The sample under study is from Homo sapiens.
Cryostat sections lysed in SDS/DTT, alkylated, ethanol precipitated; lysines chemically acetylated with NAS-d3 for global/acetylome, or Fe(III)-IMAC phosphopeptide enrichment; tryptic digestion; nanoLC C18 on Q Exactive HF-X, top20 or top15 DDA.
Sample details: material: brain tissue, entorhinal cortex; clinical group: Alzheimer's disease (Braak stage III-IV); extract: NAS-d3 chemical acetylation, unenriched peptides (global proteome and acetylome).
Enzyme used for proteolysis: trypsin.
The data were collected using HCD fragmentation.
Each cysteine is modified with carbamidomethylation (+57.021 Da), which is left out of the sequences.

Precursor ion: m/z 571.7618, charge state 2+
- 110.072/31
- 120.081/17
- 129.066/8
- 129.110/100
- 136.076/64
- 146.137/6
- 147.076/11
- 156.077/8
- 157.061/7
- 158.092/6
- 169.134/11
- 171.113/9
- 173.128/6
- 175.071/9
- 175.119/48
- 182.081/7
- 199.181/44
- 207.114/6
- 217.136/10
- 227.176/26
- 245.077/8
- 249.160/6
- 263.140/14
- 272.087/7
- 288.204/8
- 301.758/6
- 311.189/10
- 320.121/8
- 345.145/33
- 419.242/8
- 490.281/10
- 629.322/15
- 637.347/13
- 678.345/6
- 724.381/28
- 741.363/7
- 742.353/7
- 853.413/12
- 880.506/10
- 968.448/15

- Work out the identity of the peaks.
  175.119 y1; 288.204 y2; 419.242 y3; 490.281 y4; 637.347 y5; 724.381 y6; 853.413 y7; 968.448 y8; 175.071 b2; 158.092 y1-NH3; 157.061 b2-H2O; 272.087 b3-H2O; 147.076 a2; 120.081 F immonium

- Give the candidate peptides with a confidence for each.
  SSDESFAMIR
Confidence: confident, 99%